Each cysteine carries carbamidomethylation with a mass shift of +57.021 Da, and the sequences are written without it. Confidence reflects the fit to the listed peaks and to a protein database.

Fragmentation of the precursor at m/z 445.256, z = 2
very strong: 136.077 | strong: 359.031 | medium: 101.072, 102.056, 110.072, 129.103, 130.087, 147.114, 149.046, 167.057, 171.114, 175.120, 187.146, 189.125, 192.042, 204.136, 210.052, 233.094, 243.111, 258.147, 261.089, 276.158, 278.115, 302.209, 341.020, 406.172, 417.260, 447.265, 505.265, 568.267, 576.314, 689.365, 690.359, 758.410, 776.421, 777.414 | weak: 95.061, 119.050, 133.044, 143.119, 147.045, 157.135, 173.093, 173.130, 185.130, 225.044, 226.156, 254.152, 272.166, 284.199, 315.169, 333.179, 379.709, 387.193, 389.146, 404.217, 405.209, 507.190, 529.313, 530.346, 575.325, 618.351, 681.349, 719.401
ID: LGTITAEGK
Assignment confidence: 0.99
PTMs: none; Monoisotopic mass: 888.4916 Da; Explained intensity: 27%; Backbone bonds with an ion: 8 of 8; From protein: Ubiquitin carboxyl-terminal hydrolase (A0A8R2AHL9)
Fragment annotation: 102.06 (E immonium); 129.10 (y1-H2O); 130.09 (y1-NH3); 143.12 (a2); 147.11 (y1); 171.11 (b2); 204.14 (y2); 254.15 (b3-H2O); 272.17 (b3); 315.17 (y3-H2O); 333.18 (y3); 379.71 (y8-H2O++); 387.19 (y4-NH3); 404.22 (y4); 505.27 (y5); 618.35 (y6); 719.40 (y7); 758.41 (y8-H2O); 776.42 (y8)

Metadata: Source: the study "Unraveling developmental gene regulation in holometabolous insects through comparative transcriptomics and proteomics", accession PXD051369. Sampled organism(s): Bombyx mori. Digestion protease: trypsin. MS/MS on Orbitrap Exploris 480, fragmentation by HCD.